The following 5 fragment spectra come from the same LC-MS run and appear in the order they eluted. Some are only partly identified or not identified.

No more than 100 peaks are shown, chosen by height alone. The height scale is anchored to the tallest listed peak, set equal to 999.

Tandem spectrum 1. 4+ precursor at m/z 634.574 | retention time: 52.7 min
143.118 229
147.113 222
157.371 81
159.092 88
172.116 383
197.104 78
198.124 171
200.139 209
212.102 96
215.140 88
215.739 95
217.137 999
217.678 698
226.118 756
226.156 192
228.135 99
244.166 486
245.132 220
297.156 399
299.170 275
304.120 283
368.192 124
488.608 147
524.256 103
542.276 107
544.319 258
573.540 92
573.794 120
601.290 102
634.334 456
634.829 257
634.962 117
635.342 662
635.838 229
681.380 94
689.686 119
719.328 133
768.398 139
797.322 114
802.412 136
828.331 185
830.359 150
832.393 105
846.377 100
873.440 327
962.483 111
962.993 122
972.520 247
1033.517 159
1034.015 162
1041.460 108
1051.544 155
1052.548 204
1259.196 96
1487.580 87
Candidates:
* MLPQAATEDDIRGQLQSHGIQAR: very likely
Elemental formula: C105H175N35O36S; Calculated mass: 2534.2660 Da; Matched intensity: 29%; Bond coverage: 7 of 22; Stretches of unproven order: M1-L2, P3-Q4, T7-D10, I11-Q16, G19-R23
Identified fragments:
a2+	217.137
b2+	245.132
PQA internal	297.156
GQL internal	299.170
PQAA internal	368.192
y13+++	488.608
b5-NH3+	524.256
y5+	544.319
y21++++	573.540
y21++++ iso1	573.794
y6+	681.380
y7+	768.398
y17++	962.483
y17++ iso1	962.993
y19++	1033.517
y19++ iso1	1034.015

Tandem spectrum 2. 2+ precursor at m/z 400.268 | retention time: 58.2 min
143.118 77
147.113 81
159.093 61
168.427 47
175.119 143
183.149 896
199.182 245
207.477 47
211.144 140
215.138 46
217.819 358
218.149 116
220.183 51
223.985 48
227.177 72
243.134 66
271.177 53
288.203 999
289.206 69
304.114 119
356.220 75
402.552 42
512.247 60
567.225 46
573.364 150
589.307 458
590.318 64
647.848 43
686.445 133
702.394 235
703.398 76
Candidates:
* LLELIAK: toss-up
* LLELLAK: toss-up
* LILEALK: long shot
Identified fragments for the leading candidate:
y1+	147.113
a2+	199.182
y2+	218.149
b2+	227.177
b3+	356.220
y5+	573.364
y6+	686.445

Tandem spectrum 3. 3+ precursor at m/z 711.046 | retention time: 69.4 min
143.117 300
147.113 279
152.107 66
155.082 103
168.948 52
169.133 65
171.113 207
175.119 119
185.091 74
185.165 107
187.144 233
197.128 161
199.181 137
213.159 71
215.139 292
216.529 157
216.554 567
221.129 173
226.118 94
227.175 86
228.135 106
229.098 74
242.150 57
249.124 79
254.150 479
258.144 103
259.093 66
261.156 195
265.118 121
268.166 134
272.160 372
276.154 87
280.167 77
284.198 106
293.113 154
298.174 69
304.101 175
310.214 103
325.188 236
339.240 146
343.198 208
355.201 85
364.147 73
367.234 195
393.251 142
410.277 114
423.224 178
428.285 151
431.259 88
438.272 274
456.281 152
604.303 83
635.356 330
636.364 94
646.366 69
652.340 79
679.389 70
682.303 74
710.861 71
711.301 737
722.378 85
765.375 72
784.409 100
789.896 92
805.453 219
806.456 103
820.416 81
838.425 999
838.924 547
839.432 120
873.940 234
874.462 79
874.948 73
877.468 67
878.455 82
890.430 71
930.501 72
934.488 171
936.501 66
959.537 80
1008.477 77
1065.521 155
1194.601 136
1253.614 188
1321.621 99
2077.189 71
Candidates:
* GLTLAPGLSPARPAFGSDFEK: very likely
Elemental formula: C97H151N25O29; Calculated mass: 2130.1110 Da; Matched intensity: 38%; Bond coverage: 9 of 20; Stretches of unproven order: G1-L2, G7-F15, G16-D18
Identified fragments:
a2+	143.117
y1+	147.113
b2+	171.113
APG internal	226.118
b3-H2O+	254.150
y2-H2O+	258.144
PGL internal	268.166
b3+	272.160
y2+	276.154
LSP-H2O internal	280.167
LSP internal	298.174
b4-H2O+	367.234
y3+	423.224
a5+	428.285
b5-H2O+	438.272
b5+	456.281
y6+	682.303
y15++	789.896
y16++	838.425
y16++ iso1	838.924
y16++ iso2	839.432
y17++	873.940

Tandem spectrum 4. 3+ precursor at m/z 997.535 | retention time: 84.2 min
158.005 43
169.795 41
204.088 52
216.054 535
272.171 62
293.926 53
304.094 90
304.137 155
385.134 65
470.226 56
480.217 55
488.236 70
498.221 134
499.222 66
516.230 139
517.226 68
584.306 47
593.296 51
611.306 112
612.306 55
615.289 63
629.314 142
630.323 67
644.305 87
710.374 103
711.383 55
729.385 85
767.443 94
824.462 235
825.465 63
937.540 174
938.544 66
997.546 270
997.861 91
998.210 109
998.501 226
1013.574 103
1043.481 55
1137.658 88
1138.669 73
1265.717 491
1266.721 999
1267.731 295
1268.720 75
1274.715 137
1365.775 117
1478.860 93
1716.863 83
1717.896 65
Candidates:
* LGTVRPSSFVANMNEIHTVLGPGEVLPR: toss-up
Identified fragments:
y2+	272.171
y7+	767.443
y8+	824.462
y8+ iso1	825.465
y9+	937.540
y9+ iso1	938.544
y11+	1137.658
y11+ iso1	1138.669
y12+	1274.715
b16+	1716.863

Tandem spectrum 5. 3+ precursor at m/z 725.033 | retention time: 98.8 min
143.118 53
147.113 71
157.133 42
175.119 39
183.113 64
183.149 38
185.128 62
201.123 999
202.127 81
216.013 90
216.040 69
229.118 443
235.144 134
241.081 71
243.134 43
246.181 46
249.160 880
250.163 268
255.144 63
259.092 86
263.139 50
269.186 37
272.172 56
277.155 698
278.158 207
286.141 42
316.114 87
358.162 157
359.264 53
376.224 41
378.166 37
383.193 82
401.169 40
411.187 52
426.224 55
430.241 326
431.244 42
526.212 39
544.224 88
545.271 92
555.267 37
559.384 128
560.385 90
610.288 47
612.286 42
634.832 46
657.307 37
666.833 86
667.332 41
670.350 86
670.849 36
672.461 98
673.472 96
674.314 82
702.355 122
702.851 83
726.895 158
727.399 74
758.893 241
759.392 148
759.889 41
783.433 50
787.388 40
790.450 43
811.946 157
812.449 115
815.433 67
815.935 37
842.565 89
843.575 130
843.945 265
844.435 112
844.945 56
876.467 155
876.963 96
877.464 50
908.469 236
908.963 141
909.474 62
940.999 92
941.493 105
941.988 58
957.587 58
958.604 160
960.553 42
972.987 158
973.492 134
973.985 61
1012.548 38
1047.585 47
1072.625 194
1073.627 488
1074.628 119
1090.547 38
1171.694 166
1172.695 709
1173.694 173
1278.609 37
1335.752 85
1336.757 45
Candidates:
* DLEEGILALM[Oxidation]RELEDGTPR: near certain
Elemental formula: C91H153N25O34S; Calculated mass: 2172.0732 Da; Matched intensity: 44%; Bond coverage: 14 of 18; Stretches of unproven order: D1-L2, M10-E12, G16-T17
Identified fragments:
y1+	175.119
a2+	201.123
a2+ iso1	202.127
b2+	229.118
y2-NH3+	255.144
y2+	272.172
EEG internal	316.114
b3+	358.162
y4+	430.241
y4+ iso1	431.244
b5-H2O+	526.212
b5+	544.224
y5+	545.271
y10++	610.288
y11-CH4SO++	634.832
b6+	657.307
y11++	666.833
y11++ iso1	667.332
y12-CH4SO++	670.350
y12-CH4SO++ iso1	670.849
y6+	674.314
y12++	702.355
y12++ iso1	702.851
y13-CH4SO++	726.895
y13-CH4SO++ iso1	727.399
y13++	758.893
y13++ iso1	759.392
y13++ iso2	759.889
y14-CH4SO++	783.433
y7+	787.388
y15-CH4SO++	811.946
y15-CH4SO++ iso1	812.449
y14++	815.433
y14++ iso1	815.935
y15++	843.945
y16-CH4SO++	876.467
y16-CH4SO++ iso1	876.963
y16-CH4SO++ iso2	877.464
y16++	908.469
y16++ iso1	908.963
y17++	972.987
y17++ iso1	973.492
y17++ iso2	973.985

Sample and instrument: The origin of the sample is Bos taurus. The study asks how an enhanced plane of nutrition in early life affects the anterior pituitary proteome of heifer calves. Calves were fed a high or moderate plane of nutrition from 3 to 21 weeks of age. Anterior pituitary tissue was then harvested for label-free proteomics. Frozen pituitary tissue was bead-homogenised and the protein extracted, then digested with the PreOmics iST kit. Label-free LC-MS/MS used an M-Class UPLC coupled to a Q Exactive HF-X in random order. Proteins were quantified with MaxQuant. Sample conditions: material: anterior pituitary; treatment: high plane of nutrition; time: 21 weeks of age. Peptides were generated by digestion with trypsin. MS2 fragmentation method: HCD.